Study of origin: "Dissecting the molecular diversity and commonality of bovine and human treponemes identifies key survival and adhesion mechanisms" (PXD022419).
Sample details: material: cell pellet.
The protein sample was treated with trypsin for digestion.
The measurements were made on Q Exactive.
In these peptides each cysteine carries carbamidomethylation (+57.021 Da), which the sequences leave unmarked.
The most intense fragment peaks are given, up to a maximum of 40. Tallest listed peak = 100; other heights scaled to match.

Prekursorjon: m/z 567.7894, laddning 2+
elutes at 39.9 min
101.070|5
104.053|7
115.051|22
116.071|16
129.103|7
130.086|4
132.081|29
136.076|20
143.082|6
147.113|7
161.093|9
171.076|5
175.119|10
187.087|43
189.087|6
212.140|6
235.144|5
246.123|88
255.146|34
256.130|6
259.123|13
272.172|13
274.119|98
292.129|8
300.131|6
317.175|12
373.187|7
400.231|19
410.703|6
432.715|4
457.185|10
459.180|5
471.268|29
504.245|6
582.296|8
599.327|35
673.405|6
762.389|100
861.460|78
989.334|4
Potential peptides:
1. SWVYQAGAPR: 0.99
Modifications: none
Chemical formula: C52H75N15O14
Calculated mass: 1133.5618 Da
Explained intensity: 69%
Protein: Uncharacterized protein (FUT82_14265, A0A0B7GWS4)
Protein positions: 197-206
Order not fixed by the main ion series: S1-W2, G7-A8
Marked peaks: 175.119 [y1], 272.172 [y2], 400.231 [y4], 471.268 [y5], 599.327 [y6], 762.389 [y7], 861.460 [y8], 274.119 [b2], 373.187 [b3], 255.146 [y2-NH3], 582.296 [y6-NH3], 246.123 [a2], 292.129 [internal YQ], 101.070 [immonium Q], 136.076 [immonium Y]